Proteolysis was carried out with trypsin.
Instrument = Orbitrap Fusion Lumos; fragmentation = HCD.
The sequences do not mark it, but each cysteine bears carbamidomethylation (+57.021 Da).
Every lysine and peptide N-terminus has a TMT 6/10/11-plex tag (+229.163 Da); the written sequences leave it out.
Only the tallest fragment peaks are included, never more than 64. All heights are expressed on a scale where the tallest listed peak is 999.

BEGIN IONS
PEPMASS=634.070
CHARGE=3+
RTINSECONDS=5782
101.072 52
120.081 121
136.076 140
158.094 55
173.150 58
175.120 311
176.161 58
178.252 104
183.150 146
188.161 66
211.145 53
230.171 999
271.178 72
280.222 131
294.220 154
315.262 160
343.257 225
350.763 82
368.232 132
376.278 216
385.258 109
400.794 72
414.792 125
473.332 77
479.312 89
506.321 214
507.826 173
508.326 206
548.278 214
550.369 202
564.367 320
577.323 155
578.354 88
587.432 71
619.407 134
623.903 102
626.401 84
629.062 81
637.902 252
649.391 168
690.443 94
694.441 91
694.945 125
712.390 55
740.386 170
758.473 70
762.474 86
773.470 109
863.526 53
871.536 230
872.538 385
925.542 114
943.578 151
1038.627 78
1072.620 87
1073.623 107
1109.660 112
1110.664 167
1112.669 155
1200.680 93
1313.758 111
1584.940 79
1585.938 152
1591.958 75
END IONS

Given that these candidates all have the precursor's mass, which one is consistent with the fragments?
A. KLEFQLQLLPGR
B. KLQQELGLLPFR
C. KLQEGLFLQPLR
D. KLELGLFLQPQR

Candidate C, KLQEGLFLQPLR. b and y ions with a match: 7 for A, 9 for B, 18 for C and 7 for D.

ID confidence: firm, 99%
Annotation: y1 = 175.120, y3 = 385.258, y5 = 626.401, y6 = 773.470, y8 = 943.578, y9 = 1072.620, y10 = 1200.680, y11 = 1313.758, b1 = 587.432, b1²⁺ = 294.220, b2²⁺ = 350.763, b3²⁺ = 414.792, b4²⁺ = 479.312, b5²⁺ = 507.826, b6²⁺ = 564.367, b7²⁺ = 637.902, b8²⁺ = 694.441, b9²⁺ = 758.473, y1-NH3 = 158.094, y2-NH3 = 271.178, y3-NH3 = 368.232, immonium Q = 101.072, immonium F = 120.081, whole tag = 230.171, b5²⁺ isotope = 508.326, b8²⁺ isotope = 694.945, y9 isotope = 1073.623